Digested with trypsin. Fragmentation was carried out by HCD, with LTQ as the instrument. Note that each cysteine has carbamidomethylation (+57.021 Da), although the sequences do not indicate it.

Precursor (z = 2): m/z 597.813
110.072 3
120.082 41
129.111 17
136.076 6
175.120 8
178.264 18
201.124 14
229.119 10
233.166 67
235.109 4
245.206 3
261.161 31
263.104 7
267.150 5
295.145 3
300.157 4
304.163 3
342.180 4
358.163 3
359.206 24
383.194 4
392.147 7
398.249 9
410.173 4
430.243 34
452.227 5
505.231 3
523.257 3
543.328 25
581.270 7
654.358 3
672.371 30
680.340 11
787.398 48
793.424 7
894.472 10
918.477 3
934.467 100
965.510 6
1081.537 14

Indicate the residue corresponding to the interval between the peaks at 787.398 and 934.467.
Spacing 147.069 -> phenylalanine (F), residue mass 147.068.

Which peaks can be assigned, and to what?
m/z 175.120: y1 +R
m/z 359.206: y3 +PS
m/z 430.243: y4 +A
m/z 543.328: y5 +I
m/z 672.371: y6 +E
m/z 787.398: y7 +D
m/z 934.467: y8 +F
m/z 1081.537: y9 +F
m/z 261.161: b2 +LF
m/z 523.257: b4 +FD
m/z 342.180: y3-NH3
m/z 654.358: y6-H2O
m/z 233.166: a2
m/z 235.109: int FD-CO
m/z 263.104: int FD
m/z 267.150: int FF-CO
m/z 295.145: int FF
m/z 358.163: int DEI
m/z 392.147: int FDE
m/z 410.173: int FFD
m/z 505.231: int FDEI
m/z 120.082: immonium F

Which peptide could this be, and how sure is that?
1. LFFDEIAPSR | secure
Further peaks fit a co-eluting peptide: DLATLVEGGYR (2+, m/z 597.31): b2 229.119, b3 300.157, y4 452.227, y5 581.270, y6 680.340, y7 793.424, y8 894.472, y9 965.510